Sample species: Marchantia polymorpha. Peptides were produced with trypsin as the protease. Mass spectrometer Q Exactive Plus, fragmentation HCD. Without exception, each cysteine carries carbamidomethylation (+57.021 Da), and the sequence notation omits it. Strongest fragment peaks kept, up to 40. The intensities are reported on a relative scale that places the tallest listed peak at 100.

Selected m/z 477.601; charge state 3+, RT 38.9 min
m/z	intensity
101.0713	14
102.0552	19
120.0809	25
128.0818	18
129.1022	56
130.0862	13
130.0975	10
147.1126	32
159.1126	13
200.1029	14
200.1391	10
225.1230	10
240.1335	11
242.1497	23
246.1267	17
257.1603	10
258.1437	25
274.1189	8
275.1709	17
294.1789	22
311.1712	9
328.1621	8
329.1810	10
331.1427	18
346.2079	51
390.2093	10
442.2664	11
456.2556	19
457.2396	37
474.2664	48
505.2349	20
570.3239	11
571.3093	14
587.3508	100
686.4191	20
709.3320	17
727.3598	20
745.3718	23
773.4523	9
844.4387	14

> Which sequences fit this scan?
1) AKELESSVLQAQK: very high, 99%

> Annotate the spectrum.
- 587.3508: y5
- 129.1022: y1-H2O
- 346.2079: y3
- 474.2664: y4
- 457.2396: y4-NH3
- 147.1126: y1
- 258.1437: y2-NH3
- 745.3718: b7
- 242.1497: internal LQ
- 294.1789: y5++
- 727.3598: b7-H2O
- 686.4191: y6
- 102.0552: imm. E
- 456.2556: y4-H2O
- 275.1709: y2
- 200.1029: internal QA
- 844.4387: b8
- 101.0713: imm. Q
- 571.3093: b5
- 130.0862: y1-NH3
- 570.3239: y5-NH3
- 442.2664: b4
- 257.1603: y2-H2O
- 200.1391: b2
- 329.1810: b3
- 311.1712: b3-H2O
- 773.4523: y7
- 328.1621: internal QAQ

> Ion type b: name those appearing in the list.
b2, b3, b4, b5, b7 and b8.